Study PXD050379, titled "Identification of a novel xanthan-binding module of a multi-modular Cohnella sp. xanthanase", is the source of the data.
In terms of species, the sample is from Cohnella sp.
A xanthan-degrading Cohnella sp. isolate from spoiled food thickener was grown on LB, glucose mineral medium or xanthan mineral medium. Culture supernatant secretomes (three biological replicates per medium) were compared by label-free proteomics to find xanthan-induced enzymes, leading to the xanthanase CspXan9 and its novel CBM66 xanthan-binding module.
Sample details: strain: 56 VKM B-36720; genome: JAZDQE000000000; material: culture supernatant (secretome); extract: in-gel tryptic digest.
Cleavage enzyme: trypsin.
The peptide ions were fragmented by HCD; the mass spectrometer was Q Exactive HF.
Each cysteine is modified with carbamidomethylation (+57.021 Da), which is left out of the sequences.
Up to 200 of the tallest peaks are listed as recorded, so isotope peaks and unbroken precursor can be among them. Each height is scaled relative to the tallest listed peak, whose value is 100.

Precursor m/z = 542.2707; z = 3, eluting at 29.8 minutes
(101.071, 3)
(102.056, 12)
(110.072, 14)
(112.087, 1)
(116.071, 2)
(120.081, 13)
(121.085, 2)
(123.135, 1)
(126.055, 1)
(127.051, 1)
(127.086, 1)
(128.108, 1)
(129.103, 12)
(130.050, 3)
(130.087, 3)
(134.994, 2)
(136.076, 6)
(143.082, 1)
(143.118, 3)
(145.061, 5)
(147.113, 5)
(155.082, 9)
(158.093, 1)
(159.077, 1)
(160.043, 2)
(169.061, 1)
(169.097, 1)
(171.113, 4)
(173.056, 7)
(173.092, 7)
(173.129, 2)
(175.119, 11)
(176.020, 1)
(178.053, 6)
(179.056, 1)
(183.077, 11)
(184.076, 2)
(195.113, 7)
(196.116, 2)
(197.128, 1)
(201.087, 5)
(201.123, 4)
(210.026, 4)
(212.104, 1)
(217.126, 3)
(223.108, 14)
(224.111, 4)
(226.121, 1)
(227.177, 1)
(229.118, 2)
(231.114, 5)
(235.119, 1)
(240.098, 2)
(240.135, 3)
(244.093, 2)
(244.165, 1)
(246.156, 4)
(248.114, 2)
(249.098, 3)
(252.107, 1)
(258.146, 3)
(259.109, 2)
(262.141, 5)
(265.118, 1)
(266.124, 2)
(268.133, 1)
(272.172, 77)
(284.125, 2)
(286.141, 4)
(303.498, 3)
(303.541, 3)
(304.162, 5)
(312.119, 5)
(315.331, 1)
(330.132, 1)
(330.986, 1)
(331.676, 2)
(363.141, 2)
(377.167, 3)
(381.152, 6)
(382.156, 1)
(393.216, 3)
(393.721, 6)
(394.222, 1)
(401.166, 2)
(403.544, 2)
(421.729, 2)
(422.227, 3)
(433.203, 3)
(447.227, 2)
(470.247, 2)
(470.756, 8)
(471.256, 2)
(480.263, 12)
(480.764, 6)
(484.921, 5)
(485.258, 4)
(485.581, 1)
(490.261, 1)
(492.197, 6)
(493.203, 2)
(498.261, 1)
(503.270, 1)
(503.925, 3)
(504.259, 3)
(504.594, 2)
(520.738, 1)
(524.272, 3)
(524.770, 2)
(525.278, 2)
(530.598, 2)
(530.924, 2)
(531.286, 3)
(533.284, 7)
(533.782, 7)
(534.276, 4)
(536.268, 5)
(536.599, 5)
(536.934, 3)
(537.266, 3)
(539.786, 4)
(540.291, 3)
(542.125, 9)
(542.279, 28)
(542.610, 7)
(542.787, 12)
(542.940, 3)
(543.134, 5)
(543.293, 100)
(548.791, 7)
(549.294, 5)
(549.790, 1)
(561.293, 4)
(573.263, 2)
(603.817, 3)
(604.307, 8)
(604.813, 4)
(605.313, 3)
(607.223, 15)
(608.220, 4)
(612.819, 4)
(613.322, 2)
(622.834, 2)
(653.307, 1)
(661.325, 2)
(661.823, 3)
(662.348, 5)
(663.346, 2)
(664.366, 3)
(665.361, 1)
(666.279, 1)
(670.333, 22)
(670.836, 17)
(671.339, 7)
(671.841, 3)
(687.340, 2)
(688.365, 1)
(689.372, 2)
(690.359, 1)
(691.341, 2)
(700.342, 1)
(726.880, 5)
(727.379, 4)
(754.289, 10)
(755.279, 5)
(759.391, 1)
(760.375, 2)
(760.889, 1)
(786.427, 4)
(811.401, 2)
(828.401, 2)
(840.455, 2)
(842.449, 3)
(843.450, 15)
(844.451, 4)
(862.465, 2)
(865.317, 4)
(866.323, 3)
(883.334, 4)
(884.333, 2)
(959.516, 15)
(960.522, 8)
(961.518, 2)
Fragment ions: 101.071 is Q immonium, 102.056 is E immonium, 110.072 is H immonium, 112.087 is R-NH3 immonium, 145.061 is a2, 158.093 is y1-NH3, 173.056 is b2, 175.119 is y1, 258.146 is a3, 268.133 is b3-H2O, 286.141 is b3, 304.162 is y2, 331.676 is y5^2, 381.152 is int DQH, 382.156 is int DQH+i, 401.166 is b4, 433.203 is y3, 447.227 is y11^3, 480.263 is y8^2, 480.764 is y8^2+i, 484.921 is y12^3, 485.258 is y12^3+i, 503.925 is y13^3, 504.259 is y13^3+i, 504.594 is y13^3+2i, 536.268 is precursor-H2O^3, 536.599 is precursor-H2O^3+i, 536.934 is precursor-H2O^3+2i, 537.266 is precursor-H2O^3+3i, 539.786 is y9-H2O^2, 540.291 is y9-H2O^2+i, 543.293 is y4-H2O, 548.791 is y9^2, 549.294 is y9^2+i, 549.790 is y9^2+2i, 561.293 is y4, 603.817 is y10-H2O^2, 604.307 is y10-NH3^2, 604.813 is y10-NH3^2+i, 605.313 is y10-NH3^2+2i, 612.819 is y10^2, 613.322 is y10^2+i, 661.325 is b12^2, 661.823 is y11-NH3^2, 662.348 is y5, 663.346 is y5+i, 666.279 is b6, 670.333 is y11^2, 670.836 is y11^2+i, 671.339 is y11^2+2i, 671.841 is y11^2+3i, 726.880 is y12^2, 727.379 is y12^2+i, 862.465 is y7, 959.516 is y8, 960.522 is y8+i, 961.518 is y8+2i
Putative peptide: DGLDQHPSITKEER [99%]
Formula: C67H109N21O26
Calculated mass: 1623.7853 Da
Error: +3.1 ppm
Explained intensity: 41%
Source protein: PrkA family serine protein kinase (KB449_06955, A0ABT6TCZ9)
Position in protein: 441-454
Observed mass: 1623.790 Da
Order taken from the database: S8-I9